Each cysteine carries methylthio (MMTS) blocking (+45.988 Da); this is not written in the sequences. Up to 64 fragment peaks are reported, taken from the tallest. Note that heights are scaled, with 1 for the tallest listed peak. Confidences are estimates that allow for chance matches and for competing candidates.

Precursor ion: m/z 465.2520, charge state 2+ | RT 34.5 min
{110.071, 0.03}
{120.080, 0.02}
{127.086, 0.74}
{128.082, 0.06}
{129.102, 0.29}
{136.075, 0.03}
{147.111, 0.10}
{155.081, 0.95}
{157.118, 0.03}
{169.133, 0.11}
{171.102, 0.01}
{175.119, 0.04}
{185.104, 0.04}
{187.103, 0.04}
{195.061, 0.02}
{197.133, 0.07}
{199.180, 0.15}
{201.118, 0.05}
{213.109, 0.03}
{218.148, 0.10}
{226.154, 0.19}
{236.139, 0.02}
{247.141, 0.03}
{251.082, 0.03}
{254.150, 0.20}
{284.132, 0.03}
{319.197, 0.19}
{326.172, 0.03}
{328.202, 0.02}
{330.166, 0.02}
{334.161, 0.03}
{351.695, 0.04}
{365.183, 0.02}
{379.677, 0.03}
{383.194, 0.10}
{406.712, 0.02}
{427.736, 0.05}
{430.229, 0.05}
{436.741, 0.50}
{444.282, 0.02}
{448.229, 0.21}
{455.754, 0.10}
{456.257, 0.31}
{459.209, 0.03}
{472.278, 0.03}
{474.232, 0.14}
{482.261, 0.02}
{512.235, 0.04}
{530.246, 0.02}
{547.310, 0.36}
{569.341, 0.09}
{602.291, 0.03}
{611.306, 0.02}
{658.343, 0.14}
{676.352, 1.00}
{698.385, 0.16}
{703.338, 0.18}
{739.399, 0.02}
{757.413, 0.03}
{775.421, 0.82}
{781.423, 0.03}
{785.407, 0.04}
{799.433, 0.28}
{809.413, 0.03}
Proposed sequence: GPVEVETAK
Assignment confidence: almost certain, 99%
Other possibilities: none found
Modifications: none | Elemental formula: C40H68N10O15 | Share of listed intensity explained: 69% | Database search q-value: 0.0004 | Protein match: Secreted protein (HPBE_LOCUS25319, A0A183GRK2) | Location: 29-37 | Residues whose order the peaks leave open: none
Interpreted peaks:
{110.071, 0.03} <unknown>
{120.080, 0.02} <unknown>
{127.086, 0.74} <a2>
{128.082, 0.06} <unknown>
{129.102, 0.29} <y1-H2O>
{136.075, 0.03} <unknown>
{147.111, 0.10} <y1>
{155.081, 0.95} <b2>
{157.118, 0.03} <unknown>
{169.133, 0.11} <unknown>
{171.102, 0.01} <unknown>
{175.119, 0.04} <unknown>
{185.104, 0.04} <unknown>
{187.103, 0.04} <unknown>
{195.061, 0.02} <unknown>
{197.133, 0.07} <unknown>
{199.180, 0.15} <unknown>
{201.118, 0.05} <unknown>
{213.109, 0.03} <unknown>
{218.148, 0.10} <y2>
{226.154, 0.19} <a3>
{236.139, 0.02} <b3-H2O>
{247.141, 0.03} <unknown>
{251.082, 0.03} <unknown>
{254.150, 0.20} <b3>
{284.132, 0.03} <unknown>
{319.197, 0.19} <y3>
{326.172, 0.03} <int. PVE>
{328.202, 0.02} <unknown>
{330.166, 0.02} <y6-NH3^2>
{334.161, 0.03} <unknown>
{351.695, 0.04} <unknown>
{365.183, 0.02} <b4-H2O>
{379.677, 0.03} <unknown>
{383.194, 0.10} <b4>
{406.712, 0.02} <unknown>
{427.736, 0.05} <y8-H2O^2>
{430.229, 0.05} <y4-H2O>
{436.741, 0.50} <y8^2>
{444.282, 0.02} <unknown>
{448.229, 0.21} <unknown>
{455.754, 0.10} <unknown>
{456.257, 0.31} <unknown>
{459.209, 0.03} <int. EVET>
{472.278, 0.03} <unknown>
{474.232, 0.14} <unknown>
{482.261, 0.02} <b5>
{512.235, 0.04} <unknown>
{530.246, 0.02} <unknown>
{547.310, 0.36} <y5>
{569.341, 0.09} <unknown>
{602.291, 0.03} <unknown>
{611.306, 0.02} <b6>
{658.343, 0.14} <y6-H2O>
{676.352, 1.00} <y6>
{698.385, 0.16} <unknown>
{703.338, 0.18} <unknown>
{739.399, 0.02} <unknown>
{757.413, 0.03} <y7-H2O>
{775.421, 0.82} <y7>
{781.423, 0.03} <unknown>
{785.407, 0.04} <unknown>
{799.433, 0.28} <unknown>
{809.413, 0.03} <unknown>

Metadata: The specimen is from Heligmosomoides polygyrus bakeri. The sample: material: excretory-secretory products; time: L4 stage (6 days post infection). Digestion was done with trypsin. Acquisition was done on LTQ Orbitrap Elite.